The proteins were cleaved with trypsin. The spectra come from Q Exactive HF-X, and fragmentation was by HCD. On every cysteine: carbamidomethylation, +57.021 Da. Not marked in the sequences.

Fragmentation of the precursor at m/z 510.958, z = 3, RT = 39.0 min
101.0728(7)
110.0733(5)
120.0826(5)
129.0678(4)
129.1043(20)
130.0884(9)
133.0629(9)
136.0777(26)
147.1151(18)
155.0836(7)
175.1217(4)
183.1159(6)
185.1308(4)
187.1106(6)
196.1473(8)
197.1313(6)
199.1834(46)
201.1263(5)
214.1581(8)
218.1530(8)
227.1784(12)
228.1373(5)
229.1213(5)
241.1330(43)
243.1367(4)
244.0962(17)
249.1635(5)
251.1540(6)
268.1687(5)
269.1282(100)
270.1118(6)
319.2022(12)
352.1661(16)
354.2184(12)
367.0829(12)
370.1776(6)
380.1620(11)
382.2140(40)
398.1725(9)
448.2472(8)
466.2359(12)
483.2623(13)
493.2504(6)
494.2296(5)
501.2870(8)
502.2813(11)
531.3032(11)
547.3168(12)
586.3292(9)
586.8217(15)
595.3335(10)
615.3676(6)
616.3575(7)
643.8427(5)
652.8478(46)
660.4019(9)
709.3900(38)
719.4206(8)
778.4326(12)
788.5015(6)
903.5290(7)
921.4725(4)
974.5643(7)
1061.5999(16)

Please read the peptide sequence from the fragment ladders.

The precursor, m/z 510.958 with charge state 3+, has neutral mass 1529.852 Da.

The y ions, taken from the C-terminus, build up from water plus a proton (19.018):
y1 147.1151: +128.0973 = K
y2 218.1530: +71.0379 = A
y3 319.2022: +101.0492 = T
y4 448.2472: +129.0450 = E
y5 547.3168: +99.0696 = V
y6 660.4019: +113.0851 = L/I
y7 788.5015: +128.0996 = K
y8 903.5290: +115.0275 = D
y9 974.5643: +71.0353 = A
y10 1061.5999: +87.0356 = S
End of the y ladder to MH+: 469.26 = residues not identified by this step

Together the steps give [gap 469.26]SADKLVETAK, with each open stretch written as its mass. I and L are not distinguished.

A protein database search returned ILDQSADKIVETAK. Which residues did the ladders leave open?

469.26 = ILDQ (calculated 469.254)
Whole peptide: calculated 1529.830 Da, measured 1529.852.

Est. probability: 0.99
Fragment matches: 101.07 imm(Q) | 129.10 y1-H2O+ | 130.09 y1-NH3+ | 147.12 y1+ | 199.18 a2+ | 201.13 y2-NH3+ | 218.15 y2+ | 227.18 b2+ | 319.20 y3+ | 448.25 y4+ | 531.30 y10++ | 547.32 y5+ | 586.33 y11-H2O++ | 586.82 y11-NH3++ | 595.33 y11++ | 643.84 y12-H2O++ | 652.85 y12++ | 660.40 y6+ | 709.39 y13++ | 788.50 y7+ | 903.53 y8+ | 974.56 y9+ | 1061.60 y10+